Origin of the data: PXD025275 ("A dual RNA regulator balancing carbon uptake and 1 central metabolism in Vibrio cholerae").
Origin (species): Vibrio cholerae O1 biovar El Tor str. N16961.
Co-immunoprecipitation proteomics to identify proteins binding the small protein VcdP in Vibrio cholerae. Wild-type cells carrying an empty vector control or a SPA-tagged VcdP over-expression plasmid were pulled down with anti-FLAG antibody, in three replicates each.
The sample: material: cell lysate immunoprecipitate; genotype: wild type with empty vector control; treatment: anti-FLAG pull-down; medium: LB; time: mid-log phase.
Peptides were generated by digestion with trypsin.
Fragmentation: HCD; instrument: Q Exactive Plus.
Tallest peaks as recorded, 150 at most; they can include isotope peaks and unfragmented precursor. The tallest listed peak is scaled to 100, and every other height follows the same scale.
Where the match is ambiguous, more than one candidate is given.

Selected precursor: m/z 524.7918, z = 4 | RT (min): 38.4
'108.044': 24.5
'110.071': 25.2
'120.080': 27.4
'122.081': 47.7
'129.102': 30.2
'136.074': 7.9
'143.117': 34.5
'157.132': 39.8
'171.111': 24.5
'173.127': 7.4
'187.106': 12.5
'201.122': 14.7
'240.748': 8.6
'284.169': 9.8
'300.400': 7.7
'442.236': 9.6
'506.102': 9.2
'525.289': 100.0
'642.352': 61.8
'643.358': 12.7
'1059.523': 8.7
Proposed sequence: VAIDVQEMKVDLISLSAHK 60% or other 40%
Neutral mass: 2095.138 Da
Marked peaks: 284.17 is y2 +HK, 442.24 is y4 +SA, 642.35 is y6 +SL, 171.11 is b2 +VA, 129.10 is y1-H2O, 143.12 is a2, 173.13 is internal IS-CO, 201.12 is internal IS, 110.07 is immonium H, 643.36 is y6 M+1